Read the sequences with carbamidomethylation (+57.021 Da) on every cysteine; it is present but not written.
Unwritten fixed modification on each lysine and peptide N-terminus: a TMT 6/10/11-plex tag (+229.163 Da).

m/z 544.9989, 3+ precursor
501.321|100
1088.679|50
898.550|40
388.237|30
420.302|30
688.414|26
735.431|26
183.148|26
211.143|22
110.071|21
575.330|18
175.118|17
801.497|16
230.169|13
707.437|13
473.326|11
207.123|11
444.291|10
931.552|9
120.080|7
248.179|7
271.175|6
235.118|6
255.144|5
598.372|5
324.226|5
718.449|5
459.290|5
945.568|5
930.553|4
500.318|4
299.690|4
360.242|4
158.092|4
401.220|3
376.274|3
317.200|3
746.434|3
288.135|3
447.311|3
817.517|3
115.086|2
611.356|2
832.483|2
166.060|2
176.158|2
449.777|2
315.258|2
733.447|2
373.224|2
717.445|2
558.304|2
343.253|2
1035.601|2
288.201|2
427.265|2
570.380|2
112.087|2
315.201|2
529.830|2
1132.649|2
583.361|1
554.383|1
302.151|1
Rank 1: SAIPHPLIMGVIR, probability 0.99
PTMs: only the fixed ones
Formula: C72[13C]4H130N19[15N]O17S
Theoretical neutral mass: 1631.9748 Da
Precursor error: +0.0 ppm
Cleavages seen: 11 of 12
Protein match: COP9 signalosome complex subunit 2 (NEMVEDRAFT_v1g160233, A7RLS7)
Order taken from the database: G10-V11
Interpreted peaks:
501.321|100 <b3>
1088.679|50 <unknown>
898.550|40 <y8>
388.237|30 <b2>
420.302|30 <unknown>
688.414|26 <y6>
735.431|26 <b5>
183.148|26 <IP-CO internal>
211.143|22 <IP internal>
110.071|21 <imm(H)>
575.330|18 <y5>
175.118|17 <y1>
801.497|16 <y7>
230.169|13 <intact tag>
707.437|13 <a5>
473.326|11 <a3>
207.123|11 <PH-CO internal>
444.291|10 <y4>
931.552|9 <unknown>
120.080|7 <unknown>
248.179|7 <unknown>
271.175|6 <y2-NH3>
235.118|6 <PH internal>
255.144|5 <unknown>
598.372|5 <b4>
324.226|5 <PLI internal>
718.449|5 <unknown>
459.290|5 <unknown>
945.568|5 <b7>
930.553|4 <unknown>
500.318|4 <unknown>
299.690|4 <unknown>
360.242|4 <a2>
158.092|4 <y1-NH3>
401.220|3 <IMGV internal>
376.274|3 <unknown>
317.200|3 <b1>
746.434|3 <unknown>
288.135|3 <MGV internal>
447.311|3 <unknown>
817.517|3 <unknown>
115.086|2 <unknown>
611.356|2 <PLIMGV internal>
832.483|2 <b6>
166.060|2 <unknown>
176.158|2 <unknown>
449.777|2 <y8++>
315.258|2 <unknown>
733.447|2 <unknown>
373.224|2 <unknown>
717.445|2 <unknown>
558.304|2 <y5-NH3>
343.253|2 <unknown>
1035.601|2 <y9>
288.201|2 <y2>
427.265|2 <y4-NH3>
570.380|2 <a4>
112.087|2 <imm(R-NH3)>
315.201|2 <unknown>
529.830|2 <b8++>
1132.649|2 <unknown>
583.361|1 <unknown>
554.383|1 <unknown>
302.151|1 <IMG internal>

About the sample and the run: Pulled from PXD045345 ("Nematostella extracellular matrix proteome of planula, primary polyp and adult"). This sample is of Nematostella vectensis origin. Conditions of this sample: material: decellularized mesoglea (extracellular matrix). Peptides were generated by digestion with trypsin. Spectrometer: Q Exactive.